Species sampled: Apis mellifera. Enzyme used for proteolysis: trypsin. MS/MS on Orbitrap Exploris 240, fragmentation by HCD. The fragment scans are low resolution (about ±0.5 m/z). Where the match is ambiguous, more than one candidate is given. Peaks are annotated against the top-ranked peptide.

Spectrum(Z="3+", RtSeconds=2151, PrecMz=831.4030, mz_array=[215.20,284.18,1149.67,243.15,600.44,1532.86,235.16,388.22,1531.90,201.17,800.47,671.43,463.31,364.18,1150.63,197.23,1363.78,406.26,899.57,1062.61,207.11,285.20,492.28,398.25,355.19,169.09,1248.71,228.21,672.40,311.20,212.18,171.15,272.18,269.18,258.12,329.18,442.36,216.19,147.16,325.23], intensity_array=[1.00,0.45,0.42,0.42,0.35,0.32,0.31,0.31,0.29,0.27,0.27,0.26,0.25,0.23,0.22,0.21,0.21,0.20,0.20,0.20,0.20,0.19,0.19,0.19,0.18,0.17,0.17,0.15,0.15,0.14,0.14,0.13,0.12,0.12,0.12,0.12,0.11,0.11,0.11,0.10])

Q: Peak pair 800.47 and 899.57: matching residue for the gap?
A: Gap: 99.10 | Match: valine (V) | Residue mass: 99.07

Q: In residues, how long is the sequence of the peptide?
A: 24 residues.

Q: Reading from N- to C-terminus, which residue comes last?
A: K, lysine.

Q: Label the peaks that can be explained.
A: 147.16 is y1 | 463.31 is y5 | 600.44 is y6 | 671.43 is y7 | 800.47 is y8 | 899.57 is y9 | 1062.61 is y10 | 1149.67 is y11 | 1248.71 is y12 | 1363.78 is y13 | 1531.90 is y15 | 243.15 is b2 | 388.22 is b3-H2O | 215.20 is a2 | 406.26 is b3 or y4 | 1150.63 is y11 M+1 | 1532.86 is y15 M+1

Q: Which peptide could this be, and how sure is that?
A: EIYAEAGINPADVSYVEAHGTGTK (very high)

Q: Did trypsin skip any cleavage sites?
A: No.

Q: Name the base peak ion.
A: m/z 215.20 is due to a2, that is, the first 2 residues (EI), charge 1+, minus CO.